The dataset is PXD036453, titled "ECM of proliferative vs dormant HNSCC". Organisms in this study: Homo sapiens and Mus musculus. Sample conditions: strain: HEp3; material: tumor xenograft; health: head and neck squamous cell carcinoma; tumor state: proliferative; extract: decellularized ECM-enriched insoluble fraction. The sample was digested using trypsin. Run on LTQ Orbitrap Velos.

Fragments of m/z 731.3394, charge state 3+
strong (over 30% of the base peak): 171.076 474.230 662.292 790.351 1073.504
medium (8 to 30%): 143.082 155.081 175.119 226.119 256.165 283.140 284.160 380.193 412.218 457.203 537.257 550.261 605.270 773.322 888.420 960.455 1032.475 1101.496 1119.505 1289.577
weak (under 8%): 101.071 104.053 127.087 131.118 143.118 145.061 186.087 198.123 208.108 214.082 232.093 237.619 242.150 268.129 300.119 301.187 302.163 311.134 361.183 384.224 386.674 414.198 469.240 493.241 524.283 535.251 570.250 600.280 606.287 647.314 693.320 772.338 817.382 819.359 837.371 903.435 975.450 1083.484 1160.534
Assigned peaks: immonium Q = 101.071; immonium M = 104.053; a2 = 127.087; P[Oxidation]G-CO internal = 143.082; SG internal = 145.061; b2 = 155.081; P[Oxidation]G internal = 171.076; y1 = 175.119; QG internal = 186.087; a3 = 198.123; b3-H2O = 208.108; SGS-H2O internal = 214.082; b3 = 226.119; SGS internal = 232.093; y4++ = 237.619; LQ internal = 242.150; GPP[Oxidation] internal = 268.129; b4 = 283.140; P[Oxidation]GL internal = 284.160; P[Oxidation]GE internal = 300.119; y3 = 361.183; b5 = 380.193; y7-H2O++ = 386.674; P[Oxidation]GLQ internal = 412.218; y4-NH3 = 457.203; P[Oxidation]GLQG internal = 469.240; y4 = 474.230; b6 = 493.241; PP[Oxidation]GPP[Oxidation]G internal = 535.251; y10++ = 537.257; b7 = 550.261; y12-H2O++ = 600.280; y5 = 605.270; b8 = 647.314; y6 = 662.292; y7-H2O = 772.338; y7-NH3 = 773.322; y7 = 790.351; b10 = 817.382; b11 = 888.420; y8 = 903.435; y9 = 960.455; b12 = 975.450; b13 = 1032.475; y10 = 1073.504; b14-H2O = 1101.496; b14 = 1119.505; y11 = 1160.534; b16 = 1289.577
Suggested sequence: GPAGPP[Oxidation]GPP[Oxidation]GASGSP[Oxidation]GLQGMP[Oxidation]GER
Est. probability: 75%